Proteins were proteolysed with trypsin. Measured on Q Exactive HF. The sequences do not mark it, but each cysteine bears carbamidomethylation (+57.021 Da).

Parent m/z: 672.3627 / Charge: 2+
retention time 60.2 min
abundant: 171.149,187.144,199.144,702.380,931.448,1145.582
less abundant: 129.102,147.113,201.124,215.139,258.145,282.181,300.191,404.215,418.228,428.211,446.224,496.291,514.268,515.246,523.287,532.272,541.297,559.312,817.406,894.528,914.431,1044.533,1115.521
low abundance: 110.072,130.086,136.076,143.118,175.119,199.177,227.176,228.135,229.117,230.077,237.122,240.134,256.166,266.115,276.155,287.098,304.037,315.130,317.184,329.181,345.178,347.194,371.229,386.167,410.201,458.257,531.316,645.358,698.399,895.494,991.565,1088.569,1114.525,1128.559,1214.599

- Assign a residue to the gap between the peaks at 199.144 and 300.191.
  Measured gap 101.047 versus residue mass 101.048: a match to threonine (T).

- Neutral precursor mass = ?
  1342.711 Da; that is (m/z − 1.00728) times 2.

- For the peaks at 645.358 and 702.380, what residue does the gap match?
  The separation is 57.022, consistent with glycine (G) at residue mass 57.021.

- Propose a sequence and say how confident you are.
  VVTLNDGIQGAEK (confidence 99%)

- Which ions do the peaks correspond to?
  y1-H2O 129.102, y1-NH3 130.086, y1 147.113, a2 171.149, internal-TL-CO 187.144, b2 199.144, internal-VT 201.124, internal-TL 215.139, internal-LN 228.135, internal-ND 230.077, y2-H2O 258.145, y2 276.155, b3-H2O 282.181, internal-NDG 287.098, b3 300.191, y3-H2O 329.181, y3 347.194, internal-QGAE 386.167, y4 404.215, y5-H2O 514.268, y5-NH3 515.246, y5 532.272, y6 645.358, y7 702.380, y8 817.406, y9-NH3 914.431, y9 931.448, y10 1044.533, y11-NH3 1128.559, y11 1145.582

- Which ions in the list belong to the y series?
  y1, y2, y3, y4, y5, y6, y7, y8, y9, y10 and y11.

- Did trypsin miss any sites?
  Zero.